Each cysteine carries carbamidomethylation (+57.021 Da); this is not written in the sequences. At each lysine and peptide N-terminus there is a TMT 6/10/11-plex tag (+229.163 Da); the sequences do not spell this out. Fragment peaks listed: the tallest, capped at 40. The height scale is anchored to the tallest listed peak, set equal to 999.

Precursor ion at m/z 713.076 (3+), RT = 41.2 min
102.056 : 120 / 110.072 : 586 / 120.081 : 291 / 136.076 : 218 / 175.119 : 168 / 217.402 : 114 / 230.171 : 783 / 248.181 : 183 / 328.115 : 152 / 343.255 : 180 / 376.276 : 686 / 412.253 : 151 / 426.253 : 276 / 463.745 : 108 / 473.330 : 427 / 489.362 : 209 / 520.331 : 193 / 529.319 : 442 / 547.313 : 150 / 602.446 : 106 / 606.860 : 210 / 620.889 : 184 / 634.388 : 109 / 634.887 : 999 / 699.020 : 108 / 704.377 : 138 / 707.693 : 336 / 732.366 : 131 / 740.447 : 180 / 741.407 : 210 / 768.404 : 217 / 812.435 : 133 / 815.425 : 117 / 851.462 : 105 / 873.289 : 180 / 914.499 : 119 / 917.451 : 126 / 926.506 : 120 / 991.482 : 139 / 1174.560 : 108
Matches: {"LLM(ox)HQGPPDTAELIK": "moderate"}
Precursor neutral mass: 2136.206 Da
Explained peaks: 102.056 (E immonium), 110.072 (H immonium), 230.171 (whole tag), 343.255 (b1), 376.276 (y1), 489.362 (y2), 602.446 (y3), 606.860 (y9^2), 740.447 (b4), 768.404 (b12^2), 851.462 (b5-17)

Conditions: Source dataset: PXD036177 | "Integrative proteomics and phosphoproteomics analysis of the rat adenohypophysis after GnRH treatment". Organism of origin: Rattus norvegicus. Proteolysis was carried out with trypsin. Spectra were acquired by HCD fragmentation; the instrument was Q Exactive HF.